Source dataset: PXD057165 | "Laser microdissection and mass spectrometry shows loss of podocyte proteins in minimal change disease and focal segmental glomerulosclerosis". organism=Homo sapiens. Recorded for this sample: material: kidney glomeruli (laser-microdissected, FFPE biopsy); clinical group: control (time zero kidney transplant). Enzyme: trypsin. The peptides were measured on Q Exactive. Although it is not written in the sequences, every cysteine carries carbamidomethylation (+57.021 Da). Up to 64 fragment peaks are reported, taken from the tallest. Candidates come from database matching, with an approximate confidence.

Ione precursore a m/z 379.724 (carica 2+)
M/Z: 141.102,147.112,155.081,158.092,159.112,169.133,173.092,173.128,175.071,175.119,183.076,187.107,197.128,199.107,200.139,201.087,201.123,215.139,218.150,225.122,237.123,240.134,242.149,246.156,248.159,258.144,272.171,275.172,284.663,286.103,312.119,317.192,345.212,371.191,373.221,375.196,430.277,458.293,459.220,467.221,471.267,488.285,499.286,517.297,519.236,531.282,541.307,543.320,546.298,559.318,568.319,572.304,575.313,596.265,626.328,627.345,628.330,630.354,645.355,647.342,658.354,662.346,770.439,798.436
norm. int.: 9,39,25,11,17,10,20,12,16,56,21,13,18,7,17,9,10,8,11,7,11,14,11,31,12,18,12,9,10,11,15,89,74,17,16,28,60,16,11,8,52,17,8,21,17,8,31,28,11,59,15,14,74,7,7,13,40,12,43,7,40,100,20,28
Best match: LQDAIAK
Certainty: 60%
Measured neutral mass: 757.433 Da
Annotated peaks: 147.112 is y1; 200.139 is y2-H2O; 201.123 is y2-NH3; 218.150 is y2; 225.122 is b2-NH3; 242.149 is b2; 499.286 is y5-H2O; 517.297 is y5; 627.345 is y6-H2O; 628.330 is y6-NH3; 645.355 is y6